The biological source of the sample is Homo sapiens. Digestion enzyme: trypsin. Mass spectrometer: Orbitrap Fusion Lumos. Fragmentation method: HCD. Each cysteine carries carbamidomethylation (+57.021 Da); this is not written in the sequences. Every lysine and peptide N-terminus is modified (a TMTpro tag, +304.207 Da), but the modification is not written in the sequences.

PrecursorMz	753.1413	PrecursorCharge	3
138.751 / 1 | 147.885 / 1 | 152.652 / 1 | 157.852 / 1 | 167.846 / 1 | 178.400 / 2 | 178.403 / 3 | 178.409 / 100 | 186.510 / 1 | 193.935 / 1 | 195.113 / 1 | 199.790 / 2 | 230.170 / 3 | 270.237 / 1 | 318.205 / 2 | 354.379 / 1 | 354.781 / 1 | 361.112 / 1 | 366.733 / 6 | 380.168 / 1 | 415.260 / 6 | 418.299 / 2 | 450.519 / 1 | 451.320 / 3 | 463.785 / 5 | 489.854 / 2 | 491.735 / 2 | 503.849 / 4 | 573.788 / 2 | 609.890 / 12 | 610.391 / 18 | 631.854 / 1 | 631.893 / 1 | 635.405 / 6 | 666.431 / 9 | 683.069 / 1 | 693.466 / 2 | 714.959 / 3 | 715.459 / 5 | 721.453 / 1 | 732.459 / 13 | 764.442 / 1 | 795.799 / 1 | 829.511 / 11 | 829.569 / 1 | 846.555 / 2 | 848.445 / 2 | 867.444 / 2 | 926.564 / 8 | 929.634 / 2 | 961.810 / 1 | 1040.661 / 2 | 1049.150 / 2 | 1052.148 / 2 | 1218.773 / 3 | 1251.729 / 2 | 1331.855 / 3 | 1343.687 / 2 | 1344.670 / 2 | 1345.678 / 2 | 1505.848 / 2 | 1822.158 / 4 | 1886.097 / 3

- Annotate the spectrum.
  318.21 y3++, 366.73 y4++, 415.26 y5++, 418.30 b1, 451.32 y1, 463.79 y6++, 503.85 b4++, 609.89 b6++, 610.39 b6++ 13C, 635.41 y3, 666.43 b7++, 714.96 b8++, 715.46 b8++ 13C, 732.46 y4, 829.51 y5, 926.56 y6, 1218.77 b6, 1251.73 y9, 1331.86 b7

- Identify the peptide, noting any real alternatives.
  LGVKPDLPPPPSK, probability 99%

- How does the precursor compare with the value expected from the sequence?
  Theory gives m/z 753.1415; the error is then -0.3 ppm.

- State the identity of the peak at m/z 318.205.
  The ion y3++ gives the peak at m/z 318.205; it corresponds to the last 3 residues (PSK), charge 2+.